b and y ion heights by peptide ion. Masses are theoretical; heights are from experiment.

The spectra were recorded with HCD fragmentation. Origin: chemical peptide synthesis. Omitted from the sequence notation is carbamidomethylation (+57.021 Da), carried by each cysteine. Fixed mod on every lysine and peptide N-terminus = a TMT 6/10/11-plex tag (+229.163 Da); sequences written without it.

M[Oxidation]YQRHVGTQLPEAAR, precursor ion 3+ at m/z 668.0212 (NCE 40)
- 175.1190[100%] y1
- 246.1561[5%] y2
- 272.1479[4%] y5^2+
- 317.1932[44%] y3
- 377.2056[4%] b1
- 412.7180[7%] b4^2+
- 446.2358[4%] y4
- 543.2885[54%] y5
- 589.8174[6%] y11^2+
- 609.8162[5%] b8^2+
- 656.3726[21%] y6
- 667.8680[22%] y12^2+
- 673.8455[12%] b9^2+
- 730.3875[6%] b10^2+
- 731.8973[6%] y13^2+
- 784.4312[18%] y7
- 813.4290[21%] y14^2+
- 824.4286[5%] b4
- 885.4789[20%] y8
- 942.5003[92%] y9
- 1041.5687[41%] y10
- 1178.6277[42%] y11

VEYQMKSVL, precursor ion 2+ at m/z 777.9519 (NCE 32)
- 231.1703[3%] y2
- 329.2386[43%] b1
- 458.2812[41%] b2
- 619.3544[47%] b6^2+
- 621.3445[16%] b3
- 662.8704[71%] b7^2+
- 675.4603[16%] y4
- 712.4046[100%] b8^2+
- 749.4031[17%] b4
- 806.5007[15%] y5
- 880.4436[10%] b5
- 934.5593[13%] y6
- 1097.6227[21%] y7
- 1226.6653[26%] y8

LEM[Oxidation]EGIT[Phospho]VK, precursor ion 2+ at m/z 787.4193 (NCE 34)
- 343.2543[49%] b1
- 376.2757[91%] y1
- 472.2969[100%] b2
- 475.3441[77%] y2
- 619.3323[9%] b3
- 748.3749[14%] b4
- 769.4422[7%] y4
- 805.3963[9%] b5
- 826.4637[10%] y5
- 918.4804[12%] b6
- 955.5063[5%] y6

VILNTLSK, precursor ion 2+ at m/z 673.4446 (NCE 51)
- 329.2386[100%] b1
- 376.2757[12%] y1
- 442.3227[42%] b2
- 463.3078[16%] y2
- 555.4067[13%] b3
- 576.3918[4%] y3
- 669.4497[12%] b4
- 677.4395[2%] y4
- 770.4974[2%] b5
- 791.4824[1%] y5
- 904.5665[1%] y6

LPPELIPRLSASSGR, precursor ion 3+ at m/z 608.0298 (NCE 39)
- 175.1190[13%] y1
- 232.1404[2%] y2
- 319.1725[1%] y3
- 343.2543[59%] b1
- 406.2045[2%] y4
- 440.3070[4%] b2
- 465.7594[12%] y9^2+
- 477.2416[2%] y5
- 564.2736[6%] y6
- 573.3658[3%] b8^2+
- 578.8435[33%] y11^2+
- 643.3647[3%] y12^2+
- 666.4024[27%] b4
- 673.4239[1%] b10^2+
- 677.3577[9%] y7
- 691.8912[16%] y13^2+
- 740.4175[100%] y14^2+
- 752.4584[2%] b12^2+
- 779.4865[17%] b5
- 795.9745[1%] b13^2+
- 824.4852[4%] b14^2+
- 892.5705[3%] b6
- 930.5115[2%] y9

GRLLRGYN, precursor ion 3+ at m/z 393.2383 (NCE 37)
- 133.0608[76%] y1
- 222.1500[100%] b2^2+
- 278.6920[16%] b3^2+
- 287.1917[35%] b1
- 335.2341[31%] b4^2+
- 441.7954[14%] b6^2+
- 443.2928[10%] b2
- 446.2616[12%] y7^2+
- 509.2467[12%] y4
- 523.3270[47%] b7^2+
- 622.3307[29%] y5
- 669.4609[24%] b4
- 735.4148[25%] y6